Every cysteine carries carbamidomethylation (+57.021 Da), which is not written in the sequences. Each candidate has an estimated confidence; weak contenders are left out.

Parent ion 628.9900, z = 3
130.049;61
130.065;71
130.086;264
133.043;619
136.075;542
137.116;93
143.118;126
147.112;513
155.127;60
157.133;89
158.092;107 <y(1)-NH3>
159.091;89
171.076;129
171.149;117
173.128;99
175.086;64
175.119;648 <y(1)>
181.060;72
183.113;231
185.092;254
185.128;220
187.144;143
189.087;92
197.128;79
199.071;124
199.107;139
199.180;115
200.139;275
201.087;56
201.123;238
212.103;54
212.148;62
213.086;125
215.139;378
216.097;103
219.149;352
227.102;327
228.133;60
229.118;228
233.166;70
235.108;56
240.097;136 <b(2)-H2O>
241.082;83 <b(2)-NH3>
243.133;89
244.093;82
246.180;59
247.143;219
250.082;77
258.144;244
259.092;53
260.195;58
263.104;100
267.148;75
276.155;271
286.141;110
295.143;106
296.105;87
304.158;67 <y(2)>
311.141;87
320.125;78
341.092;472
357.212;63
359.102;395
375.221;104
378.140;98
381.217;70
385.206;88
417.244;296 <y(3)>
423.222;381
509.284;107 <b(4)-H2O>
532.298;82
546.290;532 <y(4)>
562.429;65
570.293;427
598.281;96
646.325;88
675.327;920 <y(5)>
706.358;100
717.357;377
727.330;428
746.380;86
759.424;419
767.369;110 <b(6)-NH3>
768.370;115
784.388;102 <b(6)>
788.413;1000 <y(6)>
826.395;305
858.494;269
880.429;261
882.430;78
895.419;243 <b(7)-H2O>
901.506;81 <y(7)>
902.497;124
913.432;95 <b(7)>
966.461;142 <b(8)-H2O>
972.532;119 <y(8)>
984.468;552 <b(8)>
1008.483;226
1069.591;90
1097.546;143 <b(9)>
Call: EQLRQEQ(+0.98)ALLEEIER
How sure: moderate, 70%
Not ruled out: EQLRQ(+0.98)EQALLEEIER (very low, 10%); EQ(+0.98)LRQEQALLEEIER (very low, 5%)
The fragments leave the site open.
Source protein: Plectin (PLEC, Q15149)

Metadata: Organism(s): Homo sapiens. Enzyme used for proteolysis: trypsin. Which fragmentation method? HCD.